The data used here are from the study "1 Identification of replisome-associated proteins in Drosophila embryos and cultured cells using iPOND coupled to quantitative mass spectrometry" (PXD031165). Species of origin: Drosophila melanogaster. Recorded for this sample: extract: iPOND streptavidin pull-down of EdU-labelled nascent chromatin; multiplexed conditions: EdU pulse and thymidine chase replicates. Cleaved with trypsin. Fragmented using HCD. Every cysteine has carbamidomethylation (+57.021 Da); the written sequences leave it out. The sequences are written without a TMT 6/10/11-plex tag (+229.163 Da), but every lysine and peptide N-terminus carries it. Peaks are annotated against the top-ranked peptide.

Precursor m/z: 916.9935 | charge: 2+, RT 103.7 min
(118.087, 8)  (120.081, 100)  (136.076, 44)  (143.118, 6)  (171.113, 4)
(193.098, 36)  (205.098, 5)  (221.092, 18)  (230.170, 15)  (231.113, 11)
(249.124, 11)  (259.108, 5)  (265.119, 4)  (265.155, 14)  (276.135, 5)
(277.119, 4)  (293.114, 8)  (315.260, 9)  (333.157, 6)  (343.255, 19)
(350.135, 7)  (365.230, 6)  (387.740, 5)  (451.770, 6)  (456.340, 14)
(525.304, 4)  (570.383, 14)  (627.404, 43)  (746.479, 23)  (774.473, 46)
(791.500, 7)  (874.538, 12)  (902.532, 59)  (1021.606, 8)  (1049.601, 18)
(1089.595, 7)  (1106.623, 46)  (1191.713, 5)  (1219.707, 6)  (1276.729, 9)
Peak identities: 118.087 = y1 | 265.155 = y2 | 343.255 = b1 | 456.340 = b2 | 570.383 = b3 | 627.404 = b4 | 774.473 = b5 | 902.532 = b6 | 1049.601 = b7 | 1106.623 = b8 | 1219.707 = b9 | 1276.729 = b10 | 1089.595 = b8-17 | 315.260 = a1 | 746.479 = a5 | 874.538 = a6 | 1021.606 = a7 | 1191.713 = a9 | 143.118 = internal-GI-28 | 171.113 = internal-GI | 193.098 = internal-GY-28 | 205.098 = internal-GF | 221.092 = internal-GY | 249.124 = internal-EF-28 | 259.108 = internal-EF-18 | 265.119 = internal-YE-28 | 276.135 = internal-FQ | 277.119 = internal-EF | 293.114 = internal-YE | 333.157 = internal-GFQ | 350.135 = internal-GYE | 120.081 = imm(F) | 136.076 = imm(Y) | 230.170 = whole tag
Candidate sequences:
1. ILNGFQFGIGYEFV (0.99)
Modifications: only the fixed ones
Calculated monoisotopic mass: 1831.9712 Da
Precursor mass error: +0.7 ppm
Explained intensity: 94%
Cleavages seen: 12 of 13
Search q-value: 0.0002
From protein: SAM50-like protein CG7639 (CG7639, Q9V784)
Taxon: Drosophila melanogaster
Measured neutral mass: 1831.972 Da
Residues whose order the peaks leave open: Y11-E12